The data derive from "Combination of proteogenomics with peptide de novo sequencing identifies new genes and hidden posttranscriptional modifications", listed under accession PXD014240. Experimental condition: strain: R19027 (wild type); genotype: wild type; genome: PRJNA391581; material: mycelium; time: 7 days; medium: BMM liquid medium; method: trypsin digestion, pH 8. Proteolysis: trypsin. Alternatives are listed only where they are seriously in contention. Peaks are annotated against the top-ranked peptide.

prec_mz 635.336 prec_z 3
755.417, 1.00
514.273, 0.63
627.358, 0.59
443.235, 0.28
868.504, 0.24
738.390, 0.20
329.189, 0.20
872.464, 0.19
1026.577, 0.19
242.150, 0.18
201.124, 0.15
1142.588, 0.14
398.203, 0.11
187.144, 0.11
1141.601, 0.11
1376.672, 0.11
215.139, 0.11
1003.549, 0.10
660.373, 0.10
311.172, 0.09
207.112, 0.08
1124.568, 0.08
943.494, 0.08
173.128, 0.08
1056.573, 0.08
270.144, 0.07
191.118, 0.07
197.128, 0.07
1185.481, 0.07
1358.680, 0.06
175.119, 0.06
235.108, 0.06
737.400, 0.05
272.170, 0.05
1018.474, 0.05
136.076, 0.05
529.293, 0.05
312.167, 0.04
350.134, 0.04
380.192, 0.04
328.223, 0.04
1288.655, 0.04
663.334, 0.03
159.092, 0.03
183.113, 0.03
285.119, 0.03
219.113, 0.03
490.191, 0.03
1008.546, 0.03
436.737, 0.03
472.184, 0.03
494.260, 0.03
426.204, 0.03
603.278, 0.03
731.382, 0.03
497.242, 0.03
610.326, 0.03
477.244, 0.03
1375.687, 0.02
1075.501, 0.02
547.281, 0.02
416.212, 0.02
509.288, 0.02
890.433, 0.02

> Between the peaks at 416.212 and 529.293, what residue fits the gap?
A difference of 113.081 is observed; it matches leucine or isoleucine (L/I), residue mass 113.084.

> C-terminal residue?
Residue: arginine (R).

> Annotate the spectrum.
int. IS-CO (173.13) | y1 (175.12) | int. IS-H2O (183.11) | int. TI-CO (187.14) | int. TI-H2O (197.13) | int. IS (201.12) | int. SF-CO (207.11) | int. TI (215.14) | int. SF (235.11) | b3 (242.15) | y2 (272.17) | b4-H2O (311.17) | y3-NH3 (312.17) | y3 (329.19) | int. SFD (350.13) | b5-H2O (398.20) | b5 (416.21) | y4-NH3 (426.20) | y4 (443.24) | y5-NH3 (497.24) | y5 (514.27) | b6 (529.29) | y6-NH3 (610.33) | y6 (627.36) | y7-NH3 (738.39) | y7 (755.42) | y8 (868.50) | y10-H2O (1008.55) | b11-H2O (1018.47) | y10 (1026.58) | y11-NH3 (1124.57) | y11 (1141.60) | y12 (1288.66) | y13-NH3 (1358.68) | y13 (1375.69)

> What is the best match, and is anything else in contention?
GAISSISFDGTIQLANGPR 0.99